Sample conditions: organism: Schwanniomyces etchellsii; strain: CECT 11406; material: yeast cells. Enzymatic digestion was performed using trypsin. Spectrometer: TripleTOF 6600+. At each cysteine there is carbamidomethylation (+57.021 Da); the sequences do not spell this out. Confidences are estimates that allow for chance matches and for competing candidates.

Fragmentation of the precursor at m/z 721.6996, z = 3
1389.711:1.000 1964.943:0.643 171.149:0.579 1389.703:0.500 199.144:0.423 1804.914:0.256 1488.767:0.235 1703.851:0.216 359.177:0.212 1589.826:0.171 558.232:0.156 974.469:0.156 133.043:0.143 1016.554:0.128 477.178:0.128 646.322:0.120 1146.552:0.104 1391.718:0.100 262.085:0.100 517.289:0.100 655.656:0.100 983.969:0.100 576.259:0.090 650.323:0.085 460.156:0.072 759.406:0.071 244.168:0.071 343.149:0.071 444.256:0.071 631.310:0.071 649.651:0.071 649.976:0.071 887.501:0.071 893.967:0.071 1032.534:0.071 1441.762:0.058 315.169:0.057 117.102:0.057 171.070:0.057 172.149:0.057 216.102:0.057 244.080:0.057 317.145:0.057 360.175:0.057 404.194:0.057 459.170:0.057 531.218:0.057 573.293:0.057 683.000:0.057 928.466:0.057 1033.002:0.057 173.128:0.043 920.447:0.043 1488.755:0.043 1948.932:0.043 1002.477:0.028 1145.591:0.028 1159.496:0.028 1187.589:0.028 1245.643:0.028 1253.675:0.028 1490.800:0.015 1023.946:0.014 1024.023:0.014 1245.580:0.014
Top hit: VVCTNTVPFEEKLELCPK (99%)
Elemental formula: C95H155N23O30S2
Calculated mass: 2162.0752 Da
Explained intensity: 68%
Bonds covered: 14 of 17
Stretches of unproven order: P8-F9, P17-K18
Assignments: 133.04 (Imm-C(cam)) | 171.15 (a2) | 199.14 (b2) | 244.17 (y2) | 262.09 (int(CT)) | 315.17 (int(NTV)) | 317.15 (int(TNT)) | 359.18 (b3) | 404.19 (y3) | 444.26 (y7(2+)) | 477.18 (int(CTNT)) | 517.29 (y4) | 573.29 (y9(2+)) | 631.31 (int(PFEEK)) | 646.32 (y5) | 655.66 (y16(3+)) | 759.41 (y6) | 887.50 (y7) | 893.97 (y15-H2O(2+)) | 974.47 (y16-NH3(2+)) | 1016.55 (y8) | 1145.59 (y9) | 1389.71 (y11) | 1488.77 (y12) | 1589.83 (y13) | 1703.85 (y14) | 1804.91 (y15) | 1964.94 (y16)